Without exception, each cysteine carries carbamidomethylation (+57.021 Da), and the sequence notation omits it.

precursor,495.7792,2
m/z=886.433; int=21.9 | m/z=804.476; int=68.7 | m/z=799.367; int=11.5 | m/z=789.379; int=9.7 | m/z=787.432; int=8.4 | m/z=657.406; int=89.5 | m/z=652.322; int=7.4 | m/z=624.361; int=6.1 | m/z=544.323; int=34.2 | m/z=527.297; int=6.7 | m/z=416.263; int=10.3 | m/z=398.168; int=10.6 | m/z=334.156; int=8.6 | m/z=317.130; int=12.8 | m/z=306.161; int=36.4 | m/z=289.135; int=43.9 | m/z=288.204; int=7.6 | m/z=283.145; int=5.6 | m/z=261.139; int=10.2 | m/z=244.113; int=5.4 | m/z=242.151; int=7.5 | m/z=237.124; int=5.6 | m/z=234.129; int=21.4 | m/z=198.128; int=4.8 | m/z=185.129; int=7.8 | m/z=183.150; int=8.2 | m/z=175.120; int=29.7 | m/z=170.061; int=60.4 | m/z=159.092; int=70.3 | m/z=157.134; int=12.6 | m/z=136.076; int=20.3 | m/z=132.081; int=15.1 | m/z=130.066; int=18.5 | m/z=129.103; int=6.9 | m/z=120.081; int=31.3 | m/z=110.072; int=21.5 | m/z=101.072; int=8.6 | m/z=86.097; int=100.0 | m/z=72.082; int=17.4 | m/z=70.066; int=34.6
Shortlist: {"WFLQQLR": 0.99}
Chemical formula: C48H71N13O10 | Share of listed intensity explained: 55% | Backbone bonds with an ion: 6 of 6 | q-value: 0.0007 | Taxon: Streptomyces rimosus | Order not fixed by the main ion series: none
Assignments: [(86.097, "imm. L/I"), (101.072, "imm. Q"), (120.081, "imm. F"), (159.092, "imm. W"), (175.120, "y1"), (242.151, "internal LQ"), (288.204, "y2"), (306.161, "a2"), (334.156, "b2"), (416.263, "y3"), (527.297, "y4-NH3"), (544.323, "y4"), (657.406, "y5"), (804.476, "y6")]

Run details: Sample source (organism): Streptomyces rimosus subsp. rimosus. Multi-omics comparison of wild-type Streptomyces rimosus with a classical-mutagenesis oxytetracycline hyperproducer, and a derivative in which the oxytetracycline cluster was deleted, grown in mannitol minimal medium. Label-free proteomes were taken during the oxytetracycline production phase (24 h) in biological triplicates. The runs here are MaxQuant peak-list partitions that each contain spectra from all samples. Experimental condition: material: cells. The protease here was trypsin. Which instrument? Q Exactive HF. Note that fragments of known charge are reported as if singly charged.